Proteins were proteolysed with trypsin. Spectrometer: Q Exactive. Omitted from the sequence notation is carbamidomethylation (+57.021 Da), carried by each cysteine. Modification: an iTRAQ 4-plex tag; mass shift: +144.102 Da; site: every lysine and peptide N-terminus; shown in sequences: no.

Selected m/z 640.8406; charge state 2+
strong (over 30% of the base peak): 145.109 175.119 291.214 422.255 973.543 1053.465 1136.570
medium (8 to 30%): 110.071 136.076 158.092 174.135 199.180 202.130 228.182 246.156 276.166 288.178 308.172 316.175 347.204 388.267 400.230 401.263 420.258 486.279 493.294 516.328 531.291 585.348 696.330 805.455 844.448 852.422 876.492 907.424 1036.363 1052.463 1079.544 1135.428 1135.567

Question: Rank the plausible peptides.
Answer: GNLGVYQETR
Probability correct: 99%
Other contenders: -

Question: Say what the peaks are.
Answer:
- 136.076: imm. Y
- 145.109: intact tag
- 158.092: y1-NH3
- 174.135: a1
- 175.119: y1
- 202.130: b1
- 276.166: y2
- 288.178: a2
- 316.175: b2
- 401.263: a3
- 486.279: b4
- 585.348: b5
- 696.330: y5
- 852.422: y7
- 1079.544: y9

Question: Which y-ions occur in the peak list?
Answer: y1, y2, y5, y7 and y9.

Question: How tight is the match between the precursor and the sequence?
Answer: The error is +1.9 ppm relative to the theoretical m/z of 640.8394.

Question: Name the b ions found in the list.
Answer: b1, b2, b4 and b5.